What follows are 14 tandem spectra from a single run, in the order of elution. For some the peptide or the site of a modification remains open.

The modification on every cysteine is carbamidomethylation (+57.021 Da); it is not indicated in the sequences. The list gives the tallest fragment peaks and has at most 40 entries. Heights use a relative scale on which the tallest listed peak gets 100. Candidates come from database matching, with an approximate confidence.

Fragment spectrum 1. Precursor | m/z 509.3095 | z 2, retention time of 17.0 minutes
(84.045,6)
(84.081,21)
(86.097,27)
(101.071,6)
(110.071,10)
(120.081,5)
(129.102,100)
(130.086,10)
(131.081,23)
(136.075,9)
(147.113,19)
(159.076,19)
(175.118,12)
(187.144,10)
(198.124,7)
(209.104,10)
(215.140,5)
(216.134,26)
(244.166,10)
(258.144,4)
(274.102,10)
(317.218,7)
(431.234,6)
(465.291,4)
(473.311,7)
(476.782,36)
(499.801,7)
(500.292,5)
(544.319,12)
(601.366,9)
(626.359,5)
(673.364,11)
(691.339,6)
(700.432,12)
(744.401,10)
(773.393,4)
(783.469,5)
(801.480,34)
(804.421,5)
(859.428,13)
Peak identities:
147.113 y1 +K
317.218 y3 +GL
473.311 y5 +GV
601.366 y6 +Q
700.432 y7 +V
801.480 y8 +T
465.291 y9^2 +K
216.134 b2 +SK
129.102 y1-18
130.086 y1-17
783.469 y8-18
198.124 b2-18
499.801 p-18^2
500.292 p-17^2
84.045 imm(Q-17)
84.081 imm(K-17)
86.097 imm(L/I)
101.071 imm(Q)
Peptide call: SKTVQGVGLK as its M+1 isotope (very strong)
PTMs: none; Chemical formula: C44H81N13O14; Calculated monoisotopic mass: 1015.6026 Da; Order taken from the database: G6-V7, G8-L9

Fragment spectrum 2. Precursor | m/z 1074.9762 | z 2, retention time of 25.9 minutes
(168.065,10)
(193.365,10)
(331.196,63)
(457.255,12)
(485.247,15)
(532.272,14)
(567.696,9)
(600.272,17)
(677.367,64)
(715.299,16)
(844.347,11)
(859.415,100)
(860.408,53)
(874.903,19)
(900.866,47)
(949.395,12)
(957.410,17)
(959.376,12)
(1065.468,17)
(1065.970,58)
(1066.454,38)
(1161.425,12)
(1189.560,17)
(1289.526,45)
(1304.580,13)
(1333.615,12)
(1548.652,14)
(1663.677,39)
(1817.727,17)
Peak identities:
331.196 y3 +PSK
532.272 y5 +SN
859.415 y8 +PTE
1189.560 y11 +DSK
1304.580 y12 +D
1548.652 y14 +DE
1663.677 y15 +D
900.866 y16^2 +H
957.410 y17^2 +L
485.247 b4
600.272 b5 +D
715.299 b6 +D
844.347 b7 +E
959.376 b8 +D
1161.425 b10 +DS
1289.526 b11 +K
1817.727 b16
949.395 b17-17^2
457.255 a4
1065.468 p-18^2
1065.970 p-17^2
Peptide call: FSLHDDEDDSKPTESNPSK as its M+1 isotope (very strong)
PTMs: none; Chemical formula: C89H134N24O38; Calculated monoisotopic mass: 2146.9291 Da; Species: Nasonia vitripennis; Order taken from the database: F1-S2, D9-S10, P12-E14, S15-N16, P17-K19

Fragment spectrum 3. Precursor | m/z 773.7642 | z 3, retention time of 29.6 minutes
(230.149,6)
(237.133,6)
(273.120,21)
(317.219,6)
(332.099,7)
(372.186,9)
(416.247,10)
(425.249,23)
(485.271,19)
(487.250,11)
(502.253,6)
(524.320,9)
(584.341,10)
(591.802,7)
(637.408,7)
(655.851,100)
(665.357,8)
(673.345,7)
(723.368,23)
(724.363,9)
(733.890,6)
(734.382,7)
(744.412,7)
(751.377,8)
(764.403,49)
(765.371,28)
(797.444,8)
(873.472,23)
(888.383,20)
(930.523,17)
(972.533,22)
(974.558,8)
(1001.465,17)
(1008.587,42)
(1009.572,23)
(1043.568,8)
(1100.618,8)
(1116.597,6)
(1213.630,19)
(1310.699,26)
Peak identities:
416.247 y4
930.523 y9
1116.597 y11 +GE
1213.630 y12 +P
1310.699 y13 +P
655.851 y13^2
273.120 b3 +SGQ
372.186 b4 +V
485.271 b5 +L
584.341 b6 +V
1008.587 b10
230.149 y2-18
764.403 b16-17^2
425.249 internal KPAQ
Peptide call: SGQVLVKPAQPPGEGVETKPATK as its M+1 isotope (strong)
PTMs: none; Chemical formula: C102H172N28O33; Calculated monoisotopic mass: 2317.2642 Da; Species: Nasonia vitripennis; Order taken from the database: S1-Q3, K7-Q10, G13-E14, G15-K19, P20-K23

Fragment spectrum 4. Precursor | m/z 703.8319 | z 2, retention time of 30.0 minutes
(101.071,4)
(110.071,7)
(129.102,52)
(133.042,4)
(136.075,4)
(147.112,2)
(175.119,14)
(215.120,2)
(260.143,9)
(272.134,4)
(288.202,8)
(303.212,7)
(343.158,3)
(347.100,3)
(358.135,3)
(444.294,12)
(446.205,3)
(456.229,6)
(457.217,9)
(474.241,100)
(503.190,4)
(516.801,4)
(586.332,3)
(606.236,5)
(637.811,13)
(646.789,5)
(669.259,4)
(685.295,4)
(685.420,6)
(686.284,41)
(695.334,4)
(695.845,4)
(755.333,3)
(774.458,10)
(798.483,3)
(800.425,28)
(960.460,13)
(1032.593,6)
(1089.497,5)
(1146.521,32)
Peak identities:
288.202 y2 +RL
444.294 y4 +GV
800.425 y8
960.460 y9 +C
1089.497 y10 +E
1146.521 y11 +G
637.811 y12^2 +K
260.143 b2 +MK
446.205 b4 +GE
606.236 b5 +C
347.100 internal GEC
133.042 imm(C(cam))
Peptide call: MKGECPGSDGVRL as its M+1 isotope (very strong)
PTMs: only the fixed ones; Chemical formula: C56H96N18O20S2; Calculated monoisotopic mass: 1404.6490 Da; Species: Nasonia vitripennis; Order taken from the database: P6-D9, G10-V11, R12-L13

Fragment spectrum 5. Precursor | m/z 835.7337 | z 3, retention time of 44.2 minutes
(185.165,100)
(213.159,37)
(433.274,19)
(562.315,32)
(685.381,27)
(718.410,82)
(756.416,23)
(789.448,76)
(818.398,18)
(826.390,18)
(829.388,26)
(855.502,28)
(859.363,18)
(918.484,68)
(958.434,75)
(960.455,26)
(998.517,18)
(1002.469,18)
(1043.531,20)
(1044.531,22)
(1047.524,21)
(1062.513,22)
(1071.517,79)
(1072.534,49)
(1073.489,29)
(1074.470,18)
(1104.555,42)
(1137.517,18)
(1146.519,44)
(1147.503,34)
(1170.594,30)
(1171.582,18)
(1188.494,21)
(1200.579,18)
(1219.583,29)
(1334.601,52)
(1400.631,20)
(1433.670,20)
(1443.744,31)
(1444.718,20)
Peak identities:
433.274 y4
562.315 y5 +E
718.410 y7 +GV
789.448 y8 +A
918.484 y9 +E
1047.524 y10 +E
1104.555 y11 +G
1219.583 y12 +D
1334.601 y13 +D
1433.670 y14 +V
1146.519 y21^2
213.159 b2 +LV
829.388 b7
958.434 b8 +E
1071.517 b9 +I
1170.594 b10 +V
1400.631 b12 +DD
1137.517 y21-18^2
185.165 a2
Peptide call: LVDEEKDEIVDDGEEAGVEASKK as its M+1 isotope (very strong)
PTMs: none; Chemical formula: C104H170N26O45; Calculated monoisotopic mass: 2503.1813 Da; Species: Nasonia vitripennis; Order taken from the database: L1-V2, D3-D7, G17-V18, A20-K23

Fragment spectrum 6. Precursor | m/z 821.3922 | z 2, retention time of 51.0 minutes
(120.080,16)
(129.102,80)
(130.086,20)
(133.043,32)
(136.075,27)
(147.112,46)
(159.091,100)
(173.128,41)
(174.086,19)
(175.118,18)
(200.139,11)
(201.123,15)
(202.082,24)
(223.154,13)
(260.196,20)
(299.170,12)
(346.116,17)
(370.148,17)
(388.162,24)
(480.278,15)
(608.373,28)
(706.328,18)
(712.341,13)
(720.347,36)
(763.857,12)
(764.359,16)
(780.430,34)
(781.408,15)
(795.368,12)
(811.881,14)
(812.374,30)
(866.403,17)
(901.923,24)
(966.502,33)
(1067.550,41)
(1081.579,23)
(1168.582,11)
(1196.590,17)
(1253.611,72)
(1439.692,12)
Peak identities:
147.112 y1 +K
260.196 y2 +I
480.278 y4 +GY
608.373 y5 +K
780.430 y7 +GD
966.502 y8 +W
1067.550 y9 +T
1196.590 y10 +E
1253.611 y11 +G
1439.692 y12 +W
720.347 y12^2
763.857 y13^2 +S
202.082 b2 +NS
388.162 b3 +W
129.102 y1-18
130.086 y1-17
370.148 b3-18
174.086 a2
811.881 p-18^2
812.374 p-17^2
136.075 imm(Y)
159.091 imm(W)
764.359 y13^2 13C
Peptide call: NSWGETWGDKGYIK as its M+1 isotope (very strong)
PTMs: none; Chemical formula: C75H105N19O23; Calculated monoisotopic mass: 1639.7631 Da; Species: Nasonia vitripennis; Order taken from the database: G8-D9, G11-Y12

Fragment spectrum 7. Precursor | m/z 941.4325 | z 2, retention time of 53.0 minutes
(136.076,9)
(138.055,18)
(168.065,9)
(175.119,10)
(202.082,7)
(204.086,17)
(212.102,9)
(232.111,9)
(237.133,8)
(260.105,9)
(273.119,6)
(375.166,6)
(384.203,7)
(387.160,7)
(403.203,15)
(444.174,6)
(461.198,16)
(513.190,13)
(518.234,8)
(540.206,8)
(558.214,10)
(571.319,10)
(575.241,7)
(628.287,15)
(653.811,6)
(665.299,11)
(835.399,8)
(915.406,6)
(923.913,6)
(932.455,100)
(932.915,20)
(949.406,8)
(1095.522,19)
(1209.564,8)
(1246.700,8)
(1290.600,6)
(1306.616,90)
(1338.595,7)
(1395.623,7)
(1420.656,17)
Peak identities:
175.119 y1 +R
403.203 y3 +NN
518.234 y4 +D
665.299 y5 +F
835.399 y7 +GL
932.455 y8 +P
1095.522 y9 +Y
1209.564 y10 +N
1306.616 y11 +P
653.811 y11^2
1420.656 y12 +N
461.198 b5
575.241 b6 +N
949.406 b9 +PNY
444.174 b5-17
558.214 b6-17
202.082 internal SN
212.102 internal NP
273.119 internal SNA
375.166 internal PNY
387.160 internal SNAN
136.076 imm(Y)
Peptide call: STSNANPNYPGLFDNNR as its M+1 isotope (very strong)
PTMs: none; Chemical formula: C79H117N25O29; Calculated monoisotopic mass: 1879.8449 Da; Species: Nasonia vitripennis; Order taken from the database: S1-A5, G11-L12

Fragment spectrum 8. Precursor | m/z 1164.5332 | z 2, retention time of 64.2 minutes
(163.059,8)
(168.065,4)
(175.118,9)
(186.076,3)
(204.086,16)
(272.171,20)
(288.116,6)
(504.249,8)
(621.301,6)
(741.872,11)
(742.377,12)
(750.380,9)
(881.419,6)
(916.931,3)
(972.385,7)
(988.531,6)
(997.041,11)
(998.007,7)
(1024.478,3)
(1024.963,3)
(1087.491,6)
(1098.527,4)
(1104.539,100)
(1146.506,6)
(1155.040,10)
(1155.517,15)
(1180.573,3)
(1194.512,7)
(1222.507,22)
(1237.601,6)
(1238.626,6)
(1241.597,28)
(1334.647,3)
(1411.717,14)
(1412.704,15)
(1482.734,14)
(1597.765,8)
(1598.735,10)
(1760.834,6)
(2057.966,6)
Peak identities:
175.118 y1 +R
504.249 y4 +NNT
750.380 y6 +FV
1104.539 y9 +PQE
1241.597 y10 +H
621.301 y10^2
1411.717 y12 +GL
1482.734 y13 +A
741.872 y13^2
1597.765 y14 +D
1760.834 y15 +Y
1024.478 y18^2 +SEA
972.385 b9
1222.507 b11 +LH
1194.512 a11
288.116 internal SEA
742.377 y13^2 13C
Peptide call: MFSEAYDAGLHPQEFVNNTR as its M+2 isotope (very strong)
PTMs: none; Chemical formula: C102H148N28O33S; Calculated monoisotopic mass: 2325.0484 Da; Species: Nasonia vitripennis; Order taken from the database: M1-F2, S3-A5, P12-E14, F15-V16, N17-T19

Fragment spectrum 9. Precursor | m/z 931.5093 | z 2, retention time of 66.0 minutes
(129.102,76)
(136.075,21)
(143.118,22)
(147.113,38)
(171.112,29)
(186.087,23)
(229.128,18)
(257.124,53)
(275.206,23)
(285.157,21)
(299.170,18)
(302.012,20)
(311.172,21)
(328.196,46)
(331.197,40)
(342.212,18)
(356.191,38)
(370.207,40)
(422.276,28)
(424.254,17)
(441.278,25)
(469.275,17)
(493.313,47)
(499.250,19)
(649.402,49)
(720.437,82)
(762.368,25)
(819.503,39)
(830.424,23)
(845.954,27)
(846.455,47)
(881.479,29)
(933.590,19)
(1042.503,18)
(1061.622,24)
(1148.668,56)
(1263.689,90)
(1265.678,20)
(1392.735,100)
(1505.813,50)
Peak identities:
147.113 y1 +K
275.206 y2 +K
422.276 y3 +F
493.313 y4 +A
649.402 y6 +GV
720.437 y7 +A
819.503 y8 +V
1061.622 y10 +EL
1148.668 y11 +S
1263.689 y12 +D
1392.735 y13 +E
1505.813 y14 +L
845.954 y17^2 +GGA
881.479 y18^2 +A
171.112 b2 +VA
285.157 b4 +GG
356.191 b5 +A
469.275 b6 +L
1042.503 b11
129.102 y1-18
143.118 a2
328.196 a5
441.278 a6
186.087 internal AGG
257.124 internal AGGA
299.170 internal GGAL
846.455 y17^2 13C
Peptide call: VAGGALEDSELVAGVAFKK as its M+1 isotope (very strong)
PTMs: none; Chemical formula: C83H137N21O27; Calculated monoisotopic mass: 1859.9993 Da; Species: Nasonia vitripennis; Order taken from the database: E10-L11, G14-V15

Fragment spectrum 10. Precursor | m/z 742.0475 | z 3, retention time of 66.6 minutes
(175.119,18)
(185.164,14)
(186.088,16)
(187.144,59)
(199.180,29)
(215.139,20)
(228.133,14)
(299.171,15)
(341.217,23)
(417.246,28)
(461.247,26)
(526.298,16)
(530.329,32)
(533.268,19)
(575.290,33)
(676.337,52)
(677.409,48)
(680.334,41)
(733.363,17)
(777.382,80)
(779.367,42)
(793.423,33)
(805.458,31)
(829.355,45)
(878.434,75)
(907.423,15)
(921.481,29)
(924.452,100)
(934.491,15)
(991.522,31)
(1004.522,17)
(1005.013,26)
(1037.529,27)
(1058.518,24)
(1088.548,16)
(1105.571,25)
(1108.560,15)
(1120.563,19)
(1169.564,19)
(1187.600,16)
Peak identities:
175.119 y1 +R
461.247 y5
575.290 y6 +N
676.337 y7 +T
777.382 y8 +T
924.452 y9 +F
1037.529 y10 +I
341.217 b3 +LIN
526.298 b5 +AN
907.423 y9-17
1169.564 b12-17
199.180 a2
299.171 internal INA
Peptide call: LINANPYGNGTAIFTTNGASAR as its M+1 isotope (moderate); or LINANPYGN[Deamidated]GTAIFTTNGASAR (very weak)

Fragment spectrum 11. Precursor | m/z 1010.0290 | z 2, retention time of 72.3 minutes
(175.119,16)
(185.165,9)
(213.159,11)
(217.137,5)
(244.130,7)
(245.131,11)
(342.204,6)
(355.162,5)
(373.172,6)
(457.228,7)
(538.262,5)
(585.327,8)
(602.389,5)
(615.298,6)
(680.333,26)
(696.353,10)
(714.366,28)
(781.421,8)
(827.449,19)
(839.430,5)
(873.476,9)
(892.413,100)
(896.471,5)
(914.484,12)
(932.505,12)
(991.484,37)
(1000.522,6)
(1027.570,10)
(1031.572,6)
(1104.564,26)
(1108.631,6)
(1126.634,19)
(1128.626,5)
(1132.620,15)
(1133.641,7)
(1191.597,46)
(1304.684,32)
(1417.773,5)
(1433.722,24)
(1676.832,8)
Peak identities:
175.119 y1 +R
538.262 y4 +TFD
680.333 y6 +AA
892.413 y8 +PD
991.484 y9 +V
1104.564 y10 +L
1191.597 y11 +S
1304.684 y12 +L
1433.722 y13 +E
781.421 y14^2 +K
1676.832 y15 +D
213.159 b2 +VL
342.204 b3 +E
457.228 b4 +D
585.327 b5 +K
714.366 b6 +E
827.449 b7 +L
914.484 b8 +S
1027.570 b9 +L
1126.634 b10 +V
696.353 b6-18
896.471 b8-18
1108.631 b10-18
185.165 a2
1000.522 p-18^2
244.130 internal DK
355.162 internal PDAA
373.172 internal EDK
Peptide call: VLEDKELSLVPDAATFDR as its M+1 isotope (very strong)
PTMs: none; Chemical formula: C89H144N22O31; Calculated monoisotopic mass: 2017.0368 Da; Species: Nasonia vitripennis; Order taken from the database: V1-L2, P11-D12, T15-D17

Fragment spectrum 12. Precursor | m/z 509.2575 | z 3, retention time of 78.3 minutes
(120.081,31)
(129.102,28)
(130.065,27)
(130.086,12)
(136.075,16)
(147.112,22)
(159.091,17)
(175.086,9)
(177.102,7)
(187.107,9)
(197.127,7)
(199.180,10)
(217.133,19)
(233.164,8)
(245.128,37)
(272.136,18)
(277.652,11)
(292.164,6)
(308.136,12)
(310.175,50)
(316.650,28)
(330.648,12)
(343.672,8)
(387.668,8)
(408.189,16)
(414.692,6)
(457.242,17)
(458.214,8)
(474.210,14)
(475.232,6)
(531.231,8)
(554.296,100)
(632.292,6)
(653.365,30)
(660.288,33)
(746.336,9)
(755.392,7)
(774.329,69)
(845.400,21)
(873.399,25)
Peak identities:
147.112 y1 +K
310.175 y2 +Y
457.242 y3 +F
554.296 y4 +P
277.652 y4^2
653.365 y5 +V
272.136 b2 +RD
474.210 b3 +W[Oxidation]
660.288 b4 +W
330.648 b4^2
774.329 b5 +N
387.668 b5^2
873.399 b6 +V
129.102 y1-18
130.086 y1-17
292.164 y2-18
632.292 a4
746.336 a5
845.400 a6
197.127 internal VP
217.133 internal PF-28
245.128 internal PF
408.189 internal PFY
120.081 imm(F)
136.075 imm(Y)
159.091 imm(W)
Peptide call: RDW[Oxidation]WNVVPFYK (weak); or RDWW[Oxidation]NVVPFYK (very weak)

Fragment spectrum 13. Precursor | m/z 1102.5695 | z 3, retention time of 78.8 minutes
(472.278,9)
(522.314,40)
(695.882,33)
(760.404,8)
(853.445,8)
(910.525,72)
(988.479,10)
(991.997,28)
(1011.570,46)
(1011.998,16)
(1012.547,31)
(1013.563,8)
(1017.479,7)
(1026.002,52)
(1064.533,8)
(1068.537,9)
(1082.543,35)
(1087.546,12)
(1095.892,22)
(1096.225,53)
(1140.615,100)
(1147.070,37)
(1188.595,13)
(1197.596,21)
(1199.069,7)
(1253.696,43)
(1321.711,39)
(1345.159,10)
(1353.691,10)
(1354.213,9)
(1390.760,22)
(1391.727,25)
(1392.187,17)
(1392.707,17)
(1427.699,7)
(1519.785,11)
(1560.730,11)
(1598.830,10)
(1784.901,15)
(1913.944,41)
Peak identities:
522.314 y4
910.525 y7 +PYK
1011.570 y8 +T
1140.615 y9 +E
1253.696 y10 +I
1390.760 y11 +H
695.882 y11^2
760.404 y12^2 +E
853.445 y13^2 +W
991.997 y15^2 +NY
1353.691 y21^2
1321.711 b12
1598.830 b14 +NY
1784.901 b15 +W
1913.944 b16 +E
1026.002 b17^2 +H
1082.543 b18^2 +I
1147.070 b19^2 +E
1197.596 b20^2 +T
1095.892 p-18^3
1096.225 p-17^3
Peptide call: LGQGLEPIRELDNYWEHIETPYKPHLR as its M+2 isotope (strong)
PTMs: none; Chemical formula: C151H227N41O43; Calculated monoisotopic mass: 3302.6836 Da; Order taken from the database: L1-E6, P7-D12, N13-Y14, P21-K23, P24-R27

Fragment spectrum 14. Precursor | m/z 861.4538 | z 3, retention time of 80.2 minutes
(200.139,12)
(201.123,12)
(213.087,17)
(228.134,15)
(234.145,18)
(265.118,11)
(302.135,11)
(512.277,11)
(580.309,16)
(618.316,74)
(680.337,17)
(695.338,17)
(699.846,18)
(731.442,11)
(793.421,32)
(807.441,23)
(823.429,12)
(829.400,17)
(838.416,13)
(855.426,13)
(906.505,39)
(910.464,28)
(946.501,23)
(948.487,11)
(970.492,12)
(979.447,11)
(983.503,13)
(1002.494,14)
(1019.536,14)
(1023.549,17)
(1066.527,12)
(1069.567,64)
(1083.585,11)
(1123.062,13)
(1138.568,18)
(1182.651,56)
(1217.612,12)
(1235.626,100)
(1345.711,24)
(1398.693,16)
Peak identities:
234.145 y2 +SK
580.309 y5 +QAF
695.338 y6 +D
823.429 y7 +K
910.464 y8 +S
1023.549 y9 +L
512.277 y9^2
1138.568 y10 +D
1235.626 y11 +P
618.316 y11^2
1398.693 y12 +Y
699.846 y12^2
1019.536 y17^2
302.135 b3 +VSD
680.337 b6 +LQH
793.421 b7 +L
906.505 b8 +L
1069.567 b9 +Y
1182.651 b10 +L
1345.711 b11 +Y
1217.612 b21^2
201.123 internal LS
213.087 internal PD
Peptide call: VSDLQHLLYLYPDLSKDQAFSK as its M+2 isotope (very strong)
PTMs: none; Chemical formula: C119H182N28O36; Calculated monoisotopic mass: 2579.3272 Da; Species: Nasonia vitripennis; Order taken from the database: V1-D3, L4-Q5, Q18-F20

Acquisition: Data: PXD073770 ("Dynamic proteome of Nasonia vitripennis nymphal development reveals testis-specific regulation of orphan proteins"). Sample: Nasonia vitripennis. Proteomic profiling of heads, legs and testes of Nasonia vitripennis males across four successive pupal stages (white, red-eyed white, bicolor, black nymph), with a focus on testis differentiation. Each tissue and stage was sampled as three independent pools of 64 wasps. For digestion, trypsin was used. Instrument = Q Exactive HF.